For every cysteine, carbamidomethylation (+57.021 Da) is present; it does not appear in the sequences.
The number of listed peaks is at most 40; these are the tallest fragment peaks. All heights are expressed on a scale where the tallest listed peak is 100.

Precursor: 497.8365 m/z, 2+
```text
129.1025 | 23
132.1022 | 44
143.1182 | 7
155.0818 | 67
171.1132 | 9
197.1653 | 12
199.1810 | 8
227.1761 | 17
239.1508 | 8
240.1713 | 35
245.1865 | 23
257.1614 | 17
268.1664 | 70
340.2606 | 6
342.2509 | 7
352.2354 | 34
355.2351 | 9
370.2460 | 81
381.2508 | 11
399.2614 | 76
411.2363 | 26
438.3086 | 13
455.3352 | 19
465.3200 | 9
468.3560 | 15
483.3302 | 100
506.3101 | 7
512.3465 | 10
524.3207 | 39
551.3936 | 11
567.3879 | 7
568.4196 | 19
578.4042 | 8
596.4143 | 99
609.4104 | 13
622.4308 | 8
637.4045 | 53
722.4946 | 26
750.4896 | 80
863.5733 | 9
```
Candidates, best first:
* GAKILIPGIL | very strong
Molecular formula: C48H87N11O11
Share of listed intensity explained: 77%
Species: Caenorhabditis elegans
Order not shown by the fragments: G1-K3, P7-G8
Ions assigned:
* 132.10 = y1
* 143.12 = internal GI-CO
* 155.08 = internal PG
* 171.11 = internal GI
* 227.18 = y2-H2O
* 239.15 = b3-H2O
* 245.19 = y2
* 257.16 = b3
* 268.17 = internal IPG
* 340.26 = internal ILI
* 342.25 = a4
* 352.24 = b4-H2O
* 370.25 = b4
* 381.25 = y4-H2O
* 399.26 = y4
* 455.34 = a5
* 465.32 = b5-H2O
* 468.36 = internal KILI
* 483.33 = b5
* 512.35 = y5
* 568.42 = a6
* 578.40 = b6-H2O
* 596.41 = b6
* 722.49 = a8
* 750.49 = b8
* 863.57 = b9

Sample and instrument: Sampled organism(s): Caenorhabditis elegans. Conditions of this sample: strain: syp-4::ha(ie29); gfp::cosa-1(meIs8); genotype: HA-tagged SYP-4, GFP-tagged COSA-1; material: meiotic nuclei from germline; time: young adult (48 hours after L1); medium: peptone-enriched nematode growth medium with E. coli OP50; treatment: bait: anti-HA antibody (SYP-4::HA); extract: anti-HA immunoprecipitation, in-gel digestion. Peptides were generated by digestion with chymotrypsin.